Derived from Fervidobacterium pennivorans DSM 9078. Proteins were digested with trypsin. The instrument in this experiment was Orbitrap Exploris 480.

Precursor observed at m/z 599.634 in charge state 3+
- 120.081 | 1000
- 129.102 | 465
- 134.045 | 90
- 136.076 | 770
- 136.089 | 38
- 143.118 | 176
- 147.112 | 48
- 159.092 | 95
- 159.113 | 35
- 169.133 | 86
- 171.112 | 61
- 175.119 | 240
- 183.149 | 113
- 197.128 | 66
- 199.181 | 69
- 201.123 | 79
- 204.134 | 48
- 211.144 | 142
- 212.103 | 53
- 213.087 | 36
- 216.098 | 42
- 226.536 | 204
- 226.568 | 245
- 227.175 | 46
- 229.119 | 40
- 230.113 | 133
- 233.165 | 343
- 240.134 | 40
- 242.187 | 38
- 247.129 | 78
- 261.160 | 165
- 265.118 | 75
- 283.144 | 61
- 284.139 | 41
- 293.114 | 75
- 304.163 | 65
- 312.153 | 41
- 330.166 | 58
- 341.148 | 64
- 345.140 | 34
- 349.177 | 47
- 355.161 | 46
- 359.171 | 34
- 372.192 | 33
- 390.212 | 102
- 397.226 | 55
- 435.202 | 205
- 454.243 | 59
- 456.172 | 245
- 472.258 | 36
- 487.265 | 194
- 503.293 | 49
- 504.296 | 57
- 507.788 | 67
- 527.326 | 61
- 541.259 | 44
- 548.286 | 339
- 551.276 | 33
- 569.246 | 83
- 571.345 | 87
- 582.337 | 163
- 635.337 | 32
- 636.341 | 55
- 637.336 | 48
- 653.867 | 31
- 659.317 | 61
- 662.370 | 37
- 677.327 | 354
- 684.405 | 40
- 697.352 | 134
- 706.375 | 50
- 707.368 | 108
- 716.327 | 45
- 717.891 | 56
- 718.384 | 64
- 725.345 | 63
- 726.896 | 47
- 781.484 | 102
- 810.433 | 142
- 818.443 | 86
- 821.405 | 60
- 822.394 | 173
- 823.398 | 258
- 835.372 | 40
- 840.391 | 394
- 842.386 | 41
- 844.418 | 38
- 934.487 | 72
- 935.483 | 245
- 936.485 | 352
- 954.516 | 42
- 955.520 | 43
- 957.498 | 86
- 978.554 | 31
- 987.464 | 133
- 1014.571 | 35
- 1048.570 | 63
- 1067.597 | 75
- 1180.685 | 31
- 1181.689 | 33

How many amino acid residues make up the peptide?
The peptide has 14 residues.

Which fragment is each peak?
imm. F = 120.081; imm. Y = 136.076; y1 = 175.119; b2 = 242.187; y2 = 304.163; y5-H2O^2 = 330.166; PNE internal = 341.148; b6^2 = 349.177; y3 = 435.202; PNED internal = 456.172; y4 = 548.286; y5-H2O = 659.317; y5 = 677.327; b6 = 697.352; PNEDIF internal = 716.327; b7 = 810.433; y6 = 840.391; b8 = 957.498; y7 = 987.464

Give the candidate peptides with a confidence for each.
1. IKPNEDIFYELMER [0.99]

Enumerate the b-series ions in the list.
b2, b6, b7 and b8.

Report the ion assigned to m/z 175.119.
It is y1 at m/z 175.119: the last residue (R), charge 1+.

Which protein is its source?
Haloacid dehalogenase superfamily enzyme, subfamily IA (Ferpe_0148, H9U9V8), residues 144 to 157; number of other genes with the same peptide: 1.

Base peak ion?
For m/z 120.081, the assignment is imm. F: the immonium ion of phenylalanine.